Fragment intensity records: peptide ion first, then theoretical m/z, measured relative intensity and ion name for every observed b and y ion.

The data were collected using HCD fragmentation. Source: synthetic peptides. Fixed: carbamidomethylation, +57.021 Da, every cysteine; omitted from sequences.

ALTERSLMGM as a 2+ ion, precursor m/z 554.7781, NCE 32
	150.058[37] "y(1)+"
	185.128[17] "b(2)+"
	207.080[47] "y(2)+"
	286.176[55] "b(3)+"
	338.120[7] "y(3)+"
	571.320[5] "b(5)+"
	658.352[9] "b(6)+"
	694.337[9] "y(6)+"
	771.436[33] "b(7)+"
	823.380[16] "y(7)+"
	902.476[44] "b(8)+"
	924.428[100] "y(8)+"
	959.498[18] "b(9)+"
	1037.512[2] "y(9)+"

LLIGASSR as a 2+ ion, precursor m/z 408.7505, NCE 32
	175.119[6] "y(1)+"
	227.175[29] "b(2)+"
	295.666[2] "y(6)++"
	349.183[4] "y(3)+"
	420.220[8] "y(4)+"
	477.242[78] "y(5)+"
	590.326[100] "y(6)+"
	703.410[16] "y(7)+"

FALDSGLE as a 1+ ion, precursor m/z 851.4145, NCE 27
	148.060[12] "y(1)+"
	219.113[82] "b(2)+"
	261.145[20] "y(2)+"
	318.166[11] "y(3)+"
	332.197[27] "b(3)+"
	405.198[43] "y(4)+"
	447.224[71] "b(4)+"
	520.225[39] "y(5)+"
	534.256[38] "b(5)+"
	591.277[100] "b(6)+"
	633.309[55] "y(6)+"
	704.361[93] "b(7)+"

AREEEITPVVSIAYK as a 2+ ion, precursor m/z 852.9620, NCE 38
	147.113[60] "y(1)+"
	310.176[69] "y(2)+"
	381.213[34] "y(3)+"
	415.206[17] "b(7)++"
	463.733[16] "b(8)++"
	486.231[11] "b(4)+"
	494.297[12] "y(4)+"
	513.267[17] "b(9)++"
	562.801[8] "b(10)++"
	581.329[16] "y(5)+"
	615.273[17] "b(5)+"
	680.398[6] "y(6)+"
	728.357[26] "b(6)+"
	829.405[100] "b(7)+"
	1025.526[78] "b(9)+"
	1124.595[17] "b(10)+"
	1211.627[48] "b(11)+"
	1324.711[15] "b(12)+"
	1395.748[22] "b(13)+"

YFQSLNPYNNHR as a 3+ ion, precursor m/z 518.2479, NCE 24
	175.119[2] "y(1)+"
	311.139[26] "b(2)+"
	312.178[2] "y(2)+"
	400.694[33] "y(6)++"
	426.221[4] "y(3)+"
	439.198[7] "b(3)+"
	457.715[18] "y(7)++"
	514.257[10] "y(8)++"
	526.230[3] "b(4)+"
	540.264[18] "y(4)+"
	557.773[50] "y(9)++"
	621.802[100] "y(10)++"
	639.314[1] "b(5)+"
	695.337[38] "y(11)++"
	703.327[5] "y(5)+"
	753.357[5] "b(6)+"
	800.380[36] "y(6)+"
	914.423[9] "y(7)+"
	1027.507[2] "y(8)+"
	1114.539[2] "y(9)+"

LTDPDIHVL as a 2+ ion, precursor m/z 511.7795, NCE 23
	132.102[2] "y(1)+"
	215.139[73] "b(2)+"
	231.170[3] "y(2)+"
	330.166[27] "b(3)+"
	347.200[16] "y(6)++"
	368.229[15] "y(3)+"
	396.698[5] "b(7)++"
	404.714[25] "y(7)++"
	446.232[8] "b(8)++"
	455.237[6] "y(8)++"
	481.313[12] "y(4)+"
	542.246[3] "b(5)+"
	596.340[5] "y(5)+"
	655.330[2] "b(6)+"
	693.393[99] "y(6)+"
	792.389[4] "b(7)+"
	808.420[100] "y(7)+"
	891.457[3] "b(8)+"
	909.468[33] "y(8)+"

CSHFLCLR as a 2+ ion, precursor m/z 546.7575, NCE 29
	175.119[16] "y(1)+"
	248.070[9] "b(2)+"
	288.203[7] "y(2)+"
	385.129[23] "b(3)+"
	423.226[100] "y(6)++"
	448.234[20] "y(3)+"
	466.742[22] "y(7)++"
	532.197[12] "b(4)+"
	561.318[50] "y(4)+"
	645.281[6] "b(5)+"
	708.386[93] "y(5)+"
	845.445[31] "y(6)+"
	932.477[3] "y(7)+"

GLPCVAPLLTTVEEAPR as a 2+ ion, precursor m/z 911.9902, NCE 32
	272.172[3] "y(2)+"
	343.209[5] "y(3)+"
	428.196[29] "b(4)+"
	472.251[4] "y(4)+"
	527.265[4] "b(5)+"
	598.302[4] "b(6)+"
	601.294[3] "y(5)+"
	613.343[3] "y(11)++"
	648.862[2] "y(12)++"
	700.362[2] "y(6)+"
	801.410[5] "y(7)+"
	826.937[11] "y(15)++"
	902.458[13] "y(8)+"
	1015.542[9] "y(9)+"
	1128.626[4] "y(10)+"
	1225.679[100] "y(11)+"
	1296.716[41] "y(12)+"
	1395.784[14] "y(13)+"
	1555.815[3] "y(14)+"
	1652.868[2] "y(15)+"

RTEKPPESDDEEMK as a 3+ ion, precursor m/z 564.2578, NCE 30
	147.113[31] "y(1)+"
	278.153[53] "y(2)+"
	306.677[34] "b(5)++"
	355.203[5] "b(6)++"
	387.199[13] "b(3)+"
	419.725[14] "b(7)++"
	515.294[44] "b(4)+"
	520.754[10] "b(9)++"
	536.238[12] "y(4)+"
	540.214[12] "y(9)++"
	578.267[38] "b(10)++"
	588.740[44] "y(10)++"
	642.789[19] "b(11)++"
	651.265[5] "y(5)+"
	707.310[100] "b(12)++"
	772.830[21] "b(13)++"
	853.324[17] "y(7)+"
	1079.420[22] "y(9)+"

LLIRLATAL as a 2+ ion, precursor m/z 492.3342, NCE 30
	132.102[78] "y(1)+"
	203.139[52] "y(2)+"
	227.175[36] "b(2)+"
	304.187[6] "y(3)+"
	340.745[5] "b(6)++"
	391.268[5] "b(7)++"
	426.787[2] "b(8)++"
	496.361[10] "b(4)+"
	609.445[7] "b(5)+"
	644.409[18] "y(6)+"
	680.482[39] "b(6)+"
	757.493[100] "y(7)+"
	781.529[72] "b(7)+"
	852.567[97] "b(8)+"
	870.577[24] "y(8)+"

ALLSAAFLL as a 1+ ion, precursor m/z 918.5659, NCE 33
	185.128[100] "b(2)+"
	245.186[31] "y(2)+"
	298.213[60] "b(3)+"
	385.245[34] "b(4)+"
	392.254[7] "y(3)+"
	456.282[63] "b(5)+"
	527.319[81] "b(6)+"
	674.387[31] "b(7)+"
	787.471[4] "b(8)+"

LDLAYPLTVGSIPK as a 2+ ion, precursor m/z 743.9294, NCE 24
	147.113[3] "y(1)+"
	229.118[6] "b(2)+"
	244.166[7] "y(2)+"
	342.202[18] "b(3)+"
	357.250[1] "y(3)+"
	413.239[21] "b(4)+"
	456.282[6] "y(9)++"
	501.303[3] "y(5)+"
	537.813[9] "y(10)++"
	576.303[19] "b(5)+"
	600.372[2] "y(6)+"
	701.419[3] "y(7)+"
	814.503[2] "y(8)+"
	911.556[100] "y(9)+"
	986.556[1] "b(9)+"
	1074.619[28] "y(10)+"
	1145.656[11] "y(11)+"
	1258.741[2] "y(12)+"

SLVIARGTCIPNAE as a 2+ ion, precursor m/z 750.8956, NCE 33
	148.060[21] "y(1)+"
	201.123[28] "b(2)+"
	219.098[12] "y(2)+"
	300.192[17] "b(3)+"
	333.140[11] "y(3)+"
	430.193[100] "y(4)+"
	543.277[6] "y(5)+"
	640.414[8] "b(6)+"
	677.369[5] "b(13)++"
	798.483[7] "b(8)+"
	958.514[36] "b(9)+"
	1017.478[6] "y(9)+"
	1071.598[87] "b(10)+"
	1088.515[8] "y(10)+"
	1201.599[12] "y(11)+"
	1282.694[8] "b(12)+"
	1300.668[5] "y(12)+"